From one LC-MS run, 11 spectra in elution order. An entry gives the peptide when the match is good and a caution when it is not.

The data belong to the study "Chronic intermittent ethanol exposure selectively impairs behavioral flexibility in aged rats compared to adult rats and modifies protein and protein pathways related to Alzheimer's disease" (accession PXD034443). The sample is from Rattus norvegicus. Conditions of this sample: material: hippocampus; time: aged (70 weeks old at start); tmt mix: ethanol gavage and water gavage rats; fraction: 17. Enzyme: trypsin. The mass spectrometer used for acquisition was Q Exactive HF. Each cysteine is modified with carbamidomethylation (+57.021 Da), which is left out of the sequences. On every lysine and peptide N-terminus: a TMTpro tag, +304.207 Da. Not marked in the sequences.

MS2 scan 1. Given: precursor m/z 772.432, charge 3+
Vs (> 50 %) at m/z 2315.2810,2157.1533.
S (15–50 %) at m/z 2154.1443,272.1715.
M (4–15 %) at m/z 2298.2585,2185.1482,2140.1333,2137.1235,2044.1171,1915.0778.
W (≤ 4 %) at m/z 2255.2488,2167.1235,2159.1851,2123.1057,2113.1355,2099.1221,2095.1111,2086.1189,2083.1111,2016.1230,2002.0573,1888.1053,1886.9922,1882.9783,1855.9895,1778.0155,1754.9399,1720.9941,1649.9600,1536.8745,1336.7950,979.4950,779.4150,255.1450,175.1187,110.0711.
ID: none found
Observed mass: 2314.274 Da

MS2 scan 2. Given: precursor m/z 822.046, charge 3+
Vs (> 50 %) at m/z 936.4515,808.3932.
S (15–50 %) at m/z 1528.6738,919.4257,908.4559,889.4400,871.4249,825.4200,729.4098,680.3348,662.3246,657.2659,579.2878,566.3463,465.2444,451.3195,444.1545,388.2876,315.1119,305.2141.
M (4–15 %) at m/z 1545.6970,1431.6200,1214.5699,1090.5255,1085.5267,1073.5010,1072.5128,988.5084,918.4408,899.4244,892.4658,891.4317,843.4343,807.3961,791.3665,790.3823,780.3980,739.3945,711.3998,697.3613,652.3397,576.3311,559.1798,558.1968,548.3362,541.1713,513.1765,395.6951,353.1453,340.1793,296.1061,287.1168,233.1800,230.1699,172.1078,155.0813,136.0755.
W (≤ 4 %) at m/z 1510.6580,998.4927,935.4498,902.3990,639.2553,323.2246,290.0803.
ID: CNTQQPGCEN[Ammonia-loss]VCYDK
Estimated confidence: 0.75
Observed mass: 2463.116 Da
Annotation: Imm-Y at 136.08; int PG at 155.08; int CE at 290.08; tag ion at 305.21; int PGC at 315.11; int PGCE at 444.15; y1+ at 451.32; b1+ at 465.24; int PGCEN[Ammonia-loss] at 541.17; y2-H2O+ at 548.34; y2+ at 566.35; b2+ at 579.29; a3+ at 652.34; b3-H2O+ at 662.32; b3+ at 680.33; y3-H2O+ at 711.40; y3+ at 729.41; a4+ at 780.40; b4-H2O+ at 790.38; b4-NH3+ at 791.37; b4+ at 808.39; y4-H2O+ at 871.42; y4+ at 889.44; a5+ at 908.46; b5-H2O+ at 918.44; b5-NH3+ at 919.43; b5+ at 936.45; y5+ at 988.51; b7-H2O+ at 1072.51; b7-NH3+ at 1073.50; y6+ at 1085.53; b7+ at 1090.53; y7+ at 1214.57; y9+ at 1431.62; y10-H2O+ at 1510.66; y10+ at 1528.67

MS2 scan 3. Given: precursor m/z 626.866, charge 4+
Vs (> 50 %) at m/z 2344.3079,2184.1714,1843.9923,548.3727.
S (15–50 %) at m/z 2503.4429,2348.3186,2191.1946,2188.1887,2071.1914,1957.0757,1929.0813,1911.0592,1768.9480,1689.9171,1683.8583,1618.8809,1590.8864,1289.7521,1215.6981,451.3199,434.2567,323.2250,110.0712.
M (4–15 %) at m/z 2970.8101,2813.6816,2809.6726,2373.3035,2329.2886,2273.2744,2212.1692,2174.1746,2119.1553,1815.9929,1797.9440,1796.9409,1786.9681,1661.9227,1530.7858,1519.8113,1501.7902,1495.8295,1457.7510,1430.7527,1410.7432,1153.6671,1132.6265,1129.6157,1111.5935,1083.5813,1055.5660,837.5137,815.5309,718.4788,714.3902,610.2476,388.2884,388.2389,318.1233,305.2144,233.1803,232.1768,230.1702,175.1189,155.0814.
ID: no peptide assigned
Observed mass: 2503.435 Da

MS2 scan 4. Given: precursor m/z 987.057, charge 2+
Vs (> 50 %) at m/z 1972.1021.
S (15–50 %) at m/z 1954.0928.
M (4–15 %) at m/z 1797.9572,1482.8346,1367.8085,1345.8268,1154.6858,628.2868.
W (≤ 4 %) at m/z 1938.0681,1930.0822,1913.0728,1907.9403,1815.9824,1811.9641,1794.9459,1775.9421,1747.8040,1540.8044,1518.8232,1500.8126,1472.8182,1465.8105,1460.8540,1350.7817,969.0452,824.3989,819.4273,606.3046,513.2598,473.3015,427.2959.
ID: not identified
Observed mass: 1972.099 Da

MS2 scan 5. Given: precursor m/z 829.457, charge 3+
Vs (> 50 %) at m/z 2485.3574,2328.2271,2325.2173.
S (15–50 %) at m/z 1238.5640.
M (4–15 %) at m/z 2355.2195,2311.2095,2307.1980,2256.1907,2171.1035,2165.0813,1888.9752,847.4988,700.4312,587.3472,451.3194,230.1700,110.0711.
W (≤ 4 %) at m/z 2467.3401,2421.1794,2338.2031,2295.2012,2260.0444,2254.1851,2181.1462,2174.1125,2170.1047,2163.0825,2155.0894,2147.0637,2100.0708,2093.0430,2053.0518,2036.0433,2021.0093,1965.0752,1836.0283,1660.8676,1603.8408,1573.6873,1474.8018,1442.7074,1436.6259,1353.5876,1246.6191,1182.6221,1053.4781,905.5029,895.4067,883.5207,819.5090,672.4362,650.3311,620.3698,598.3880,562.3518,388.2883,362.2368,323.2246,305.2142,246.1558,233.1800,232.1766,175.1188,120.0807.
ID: SEEQLKEEGVEFK plus a sodium ion in place of a proton (+21.982 Da), site not determined
Estimated confidence: 0.40
Observed mass: 2485.349 Da
Annotation: Imm-F at 120.08; tag ion at 305.21; y1+ at 451.32; y2+ at 598.39; b3+ at 650.33; y5+ at 883.52; b7+ at 1474.80; b8+ at 1603.84; b9+ at 1660.87; b11+ at 1888.98; b12+ at 2036.04

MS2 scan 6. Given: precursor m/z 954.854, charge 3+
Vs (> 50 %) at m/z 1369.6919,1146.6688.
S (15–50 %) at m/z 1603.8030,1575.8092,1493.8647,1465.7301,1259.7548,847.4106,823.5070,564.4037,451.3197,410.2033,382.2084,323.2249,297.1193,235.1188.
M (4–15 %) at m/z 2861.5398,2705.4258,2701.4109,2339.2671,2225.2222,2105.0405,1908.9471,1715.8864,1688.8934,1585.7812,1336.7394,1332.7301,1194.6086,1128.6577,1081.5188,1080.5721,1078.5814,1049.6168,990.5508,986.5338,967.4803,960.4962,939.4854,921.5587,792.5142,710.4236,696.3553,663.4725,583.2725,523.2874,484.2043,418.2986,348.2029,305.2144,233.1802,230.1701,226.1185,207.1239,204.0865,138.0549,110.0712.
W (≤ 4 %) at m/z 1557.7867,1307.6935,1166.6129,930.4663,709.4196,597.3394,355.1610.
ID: QGQIIN[Ammonia-loss]PSEDPHLPQEEVLK
Estimated confidence: 0.15
Alternative assignments: QGQ[Ammonia-loss]IINPSEDPHLPQEEVLK 0.10; Q[Ammonia-loss]GQIINPSEDPHLPQEEVLK 0.10
Observed mass: 2861.540 Da
Annotation (best match): Imm-H at 110.07; int PH-CO at 207.12; int PQ at 226.12; int PH at 235.12; tag ion at 305.21; int PHL at 348.20; int PQE at 355.16; y1+ at 451.32; int PQEE at 484.20; y2+ at 564.40; int PQEEV at 583.27; y3+ at 663.47; int PQEEVL at 696.36; y4+ at 792.51; y5+ at 921.56; y6+ at 1049.62; y7-H2O+ at 1128.66; y7+ at 1146.67; y8+ at 1259.75; b10+ at 1369.69; y10+ at 1493.86; a12+ at 1575.81; b12-H2O+ at 1585.78; b12+ at 1603.80

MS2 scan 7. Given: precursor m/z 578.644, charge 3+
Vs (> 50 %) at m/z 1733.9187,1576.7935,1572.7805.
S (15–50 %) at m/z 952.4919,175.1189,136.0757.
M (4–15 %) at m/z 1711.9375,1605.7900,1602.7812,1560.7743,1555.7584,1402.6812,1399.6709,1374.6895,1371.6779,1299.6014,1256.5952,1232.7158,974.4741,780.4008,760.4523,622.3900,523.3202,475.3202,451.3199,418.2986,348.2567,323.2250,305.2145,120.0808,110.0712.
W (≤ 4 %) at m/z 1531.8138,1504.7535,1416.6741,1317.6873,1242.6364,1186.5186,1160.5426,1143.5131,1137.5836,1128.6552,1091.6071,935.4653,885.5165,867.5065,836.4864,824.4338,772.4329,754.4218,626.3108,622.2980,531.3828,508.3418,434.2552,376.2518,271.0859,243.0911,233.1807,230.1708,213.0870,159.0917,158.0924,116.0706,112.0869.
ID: ILNDQLMYLER, carrying a sodium ion in place of a proton (+21.982 Da) at an undetermined site
Estimated confidence: 0.90
Taxon: Rattus norvegicus | Observed mass: 1732.910 Da
Annotation: Imm-R-NH3 at 112.09; Imm-Y at 136.08; y1-NH3+ at 158.09; y1+ at 175.12; tag ion at 305.21; b1+ at 418.30; b2+ at 531.38; y6+ at 824.43; y7-NH3+ at 935.47; y7+ at 952.49; b7-NH3+ at 1137.58; y9-NH3+ at 1186.52; y10-NH3+ at 1299.60; b8+ at 1317.69; precursor+ at 1733.92

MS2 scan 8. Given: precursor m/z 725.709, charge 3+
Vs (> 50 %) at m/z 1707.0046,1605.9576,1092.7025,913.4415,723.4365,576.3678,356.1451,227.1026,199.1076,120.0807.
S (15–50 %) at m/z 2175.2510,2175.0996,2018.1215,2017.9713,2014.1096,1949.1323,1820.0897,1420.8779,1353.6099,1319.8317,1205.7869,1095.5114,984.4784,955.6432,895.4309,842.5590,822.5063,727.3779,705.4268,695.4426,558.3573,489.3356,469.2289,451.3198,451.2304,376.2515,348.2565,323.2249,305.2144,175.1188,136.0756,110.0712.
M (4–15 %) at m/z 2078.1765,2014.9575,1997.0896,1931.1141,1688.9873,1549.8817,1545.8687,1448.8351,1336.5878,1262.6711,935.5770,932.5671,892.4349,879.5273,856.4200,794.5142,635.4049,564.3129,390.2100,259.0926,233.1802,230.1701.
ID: AISFVGSN[Ammonia-loss]QAGEYIFER
Estimated confidence: 0.45
Alternative assignments: AISFVGSNQ[Ammonia-loss]AGEYIFER 0.25
Observed mass: 2174.105 Da
Annotation (best match): Imm-F at 120.08; Imm-Y at 136.08; y1+ at 175.12; tag ion at 305.21; a1+ at 348.26; b1+ at 376.25; y3+ at 451.23; b2+ at 489.34; b3-H2O+ at 558.36; y4+ at 564.31; b3+ at 576.37; a4+ at 695.44; b4-H2O+ at 705.43; b4+ at 723.44; y5+ at 727.38; a5+ at 794.51; b5+ at 822.51; y6+ at 856.42; b6+ at 879.53; y7-H2O+ at 895.43; y7+ at 913.44; y8+ at 984.48; y9-NH3+ at 1095.51; b10+ at 1262.67; y12-NH3+ at 1336.59; y12+ at 1353.61; precursor+ at 2175.10

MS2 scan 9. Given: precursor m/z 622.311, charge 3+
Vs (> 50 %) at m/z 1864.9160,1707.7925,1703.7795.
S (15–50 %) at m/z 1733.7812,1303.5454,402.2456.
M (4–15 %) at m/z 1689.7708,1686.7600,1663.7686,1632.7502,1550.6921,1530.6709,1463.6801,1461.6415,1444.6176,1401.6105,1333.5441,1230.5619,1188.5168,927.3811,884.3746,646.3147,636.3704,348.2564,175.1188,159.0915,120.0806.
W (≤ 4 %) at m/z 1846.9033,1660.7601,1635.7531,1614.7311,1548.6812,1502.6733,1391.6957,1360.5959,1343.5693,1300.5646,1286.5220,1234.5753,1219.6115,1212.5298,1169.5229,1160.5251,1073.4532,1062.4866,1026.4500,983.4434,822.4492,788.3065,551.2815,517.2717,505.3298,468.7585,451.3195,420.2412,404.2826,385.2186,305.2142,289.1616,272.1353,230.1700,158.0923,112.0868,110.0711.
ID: VTMWVFEEDIGGR and a sodium ion in place of a proton (+21.982 Da), position not fixed by the fragments
Estimated confidence: 0.90
Taxon: Rattus norvegicus | Observed mass: 1863.911 Da
Annotation: Imm-R-NH3 at 112.09; Imm-F at 120.08; y1-NH3+ at 158.09; Imm-W at 159.09; y1+ at 175.12; y3-NH3+ at 272.14; y3+ at 289.16; tag ion at 305.21; y4-NH3+ at 385.22; y4+ at 402.25; b1+ at 404.28; b2+ at 505.33; y5+ at 517.27; b3+ at 636.37; y6+ at 646.31; b4+ at 822.45; y8-NH3+ at 927.38; y9-NH3+ at 1026.45; y10-NH3+ at 1212.53; b7+ at 1219.61; y11-NH3+ at 1343.57; y11+ at 1360.60; y12-NH3+ at 1444.62; y12+ at 1461.64; b9+ at 1463.68; precursor+ at 1864.92

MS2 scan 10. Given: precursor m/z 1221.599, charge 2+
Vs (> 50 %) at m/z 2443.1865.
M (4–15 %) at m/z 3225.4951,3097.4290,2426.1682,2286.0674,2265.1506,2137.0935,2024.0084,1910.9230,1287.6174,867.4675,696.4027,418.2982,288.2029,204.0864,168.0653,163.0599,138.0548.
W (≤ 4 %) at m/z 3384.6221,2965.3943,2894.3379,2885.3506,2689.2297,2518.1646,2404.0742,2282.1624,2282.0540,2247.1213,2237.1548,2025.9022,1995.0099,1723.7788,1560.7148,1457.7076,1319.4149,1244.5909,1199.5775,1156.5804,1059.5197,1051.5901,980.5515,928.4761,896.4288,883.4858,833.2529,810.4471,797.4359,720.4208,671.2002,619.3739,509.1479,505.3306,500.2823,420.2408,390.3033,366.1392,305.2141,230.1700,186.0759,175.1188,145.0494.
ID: unidentified
Observed mass: 2441.183 Da

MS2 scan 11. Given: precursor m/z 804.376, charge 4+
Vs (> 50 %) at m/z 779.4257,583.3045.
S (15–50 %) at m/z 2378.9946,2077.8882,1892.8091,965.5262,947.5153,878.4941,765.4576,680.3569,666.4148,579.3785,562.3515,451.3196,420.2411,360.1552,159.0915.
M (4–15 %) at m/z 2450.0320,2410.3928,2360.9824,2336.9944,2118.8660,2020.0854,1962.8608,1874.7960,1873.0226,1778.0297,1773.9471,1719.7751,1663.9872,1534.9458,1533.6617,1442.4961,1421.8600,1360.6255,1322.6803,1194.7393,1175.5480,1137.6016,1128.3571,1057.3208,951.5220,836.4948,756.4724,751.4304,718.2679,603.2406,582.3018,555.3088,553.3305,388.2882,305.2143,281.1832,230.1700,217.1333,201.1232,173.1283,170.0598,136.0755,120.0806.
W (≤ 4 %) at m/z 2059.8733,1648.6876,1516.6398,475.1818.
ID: DYPVVSIEDPFDQDDWDAWQK plus a calcium ion in place of two protons (+37.947 Da), site not determined
Estimated confidence: 0.90
Observed mass: 3213.475 Da
Annotation: Imm-F at 120.08; Imm-Y at 136.08; Imm-W at 159.09; int SI-CO at 173.13; int SI at 201.12; tag ion at 305.21; int DPF at 360.16; b1+ at 420.24; y1+ at 451.32; a2+ at 555.31; y2-NH3+ at 562.35; y2+ at 579.38; b2+ at 583.30; b3+ at 680.36; a4+ at 751.43; y3+ at 765.46; b4+ at 779.43; y4+ at 836.49; b5+ at 878.49; b6-H2O+ at 947.52; y5+ at 951.52; b6+ at 965.53; y6+ at 1137.60; b9+ at 1322.68; y10+ at 1648.69; b12+ at 1719.78; y12-H2O+ at 1874.80; y12+ at 1892.81; b14+ at 1962.86; b15-H2O+ at 2059.87; b15+ at 2077.89; y14-H2O+ at 2118.87; y16+ at 2336.99; b17-H2O+ at 2360.98; b17+ at 2378.99; b18+ at 2450.03